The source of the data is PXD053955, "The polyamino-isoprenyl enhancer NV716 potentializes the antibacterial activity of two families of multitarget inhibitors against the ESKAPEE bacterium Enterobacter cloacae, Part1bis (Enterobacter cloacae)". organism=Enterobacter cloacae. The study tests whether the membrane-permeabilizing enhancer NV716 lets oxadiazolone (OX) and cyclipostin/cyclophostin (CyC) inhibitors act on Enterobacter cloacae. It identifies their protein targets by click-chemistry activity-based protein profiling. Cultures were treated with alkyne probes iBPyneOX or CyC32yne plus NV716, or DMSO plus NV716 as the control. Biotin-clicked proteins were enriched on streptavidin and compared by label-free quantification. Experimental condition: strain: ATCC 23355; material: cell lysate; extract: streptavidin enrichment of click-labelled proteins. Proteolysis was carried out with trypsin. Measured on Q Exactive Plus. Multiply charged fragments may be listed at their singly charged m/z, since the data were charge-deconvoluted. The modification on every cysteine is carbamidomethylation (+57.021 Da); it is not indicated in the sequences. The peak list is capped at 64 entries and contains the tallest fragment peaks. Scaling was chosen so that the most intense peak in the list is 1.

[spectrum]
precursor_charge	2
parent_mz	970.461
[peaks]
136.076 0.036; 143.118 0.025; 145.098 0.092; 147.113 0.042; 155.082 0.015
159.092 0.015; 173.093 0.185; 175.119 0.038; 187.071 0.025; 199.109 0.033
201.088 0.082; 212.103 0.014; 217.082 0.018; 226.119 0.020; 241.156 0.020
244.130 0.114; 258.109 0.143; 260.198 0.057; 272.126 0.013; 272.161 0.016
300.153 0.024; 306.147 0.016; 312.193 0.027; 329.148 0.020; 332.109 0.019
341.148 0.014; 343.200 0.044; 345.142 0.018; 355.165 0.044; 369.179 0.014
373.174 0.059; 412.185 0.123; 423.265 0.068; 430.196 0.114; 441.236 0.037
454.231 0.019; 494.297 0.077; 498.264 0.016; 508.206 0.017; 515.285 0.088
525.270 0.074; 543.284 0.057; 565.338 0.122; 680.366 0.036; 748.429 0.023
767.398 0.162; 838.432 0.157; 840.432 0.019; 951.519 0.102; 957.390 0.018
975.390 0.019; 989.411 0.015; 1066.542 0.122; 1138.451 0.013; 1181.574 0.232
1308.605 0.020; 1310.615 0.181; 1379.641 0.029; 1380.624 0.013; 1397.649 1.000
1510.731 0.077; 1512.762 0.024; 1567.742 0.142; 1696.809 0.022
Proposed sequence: TAAEGISEDDLASDAAYLK (confidence 99%)
Modifications: none
Elemental formula: C82H130N20O34
Calculated mass: 1938.9058 Da
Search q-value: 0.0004
Organism: Enterobacter cloacae
Measured neutral mass: 1938.907 Da
Residues the ladder does not order: T1-A2
Fragment assignments:
| m/z | ion |
|---|---|
| 136.08 | imm. Y |
| 145.10 | a2 |
| 147.11 | y1 |
| 155.08 | b2-H2O |
| 173.09 | b2 |
| 187.07 | internal EG |
| 201.09 | internal AE |
| 217.08 | internal SE |
| 226.12 | b3-H2O |
| 244.13 | b3 |
| 258.11 | internal AEG |
| 260.20 | y2 |
| 272.13 | internal AAE |
| 272.16 | internal LAS |
| 306.15 | internal AAY |
| 329.15 | internal AAEG |
| 332.11 | internal SED |
| 345.14 | internal ASDA |
| 355.17 | b4-H2O |
| 373.17 | b4 |
| 412.19 | b5-H2O |
| 423.27 | y3 |
| 430.20 | b5 |
| 494.30 | y4 |
| 515.29 | a6 |
| 525.27 | b6-H2O |
| 543.28 | b6 |
| 565.34 | y5 |
| 680.37 | y6 |
| 767.40 | y7 |
| 838.43 | y8 |
| 951.52 | y9 |
| 989.41 | b10 |
| 1066.54 | y10 |
| 1181.57 | y11 |
| 1310.62 | y12 |
| 1379.64 | y13-H2O |
| 1380.62 | y13-NH3 |
| 1397.65 | y13 |
| 1510.73 | y14 |
| 1567.74 | y15 |
| 1696.81 | y16 |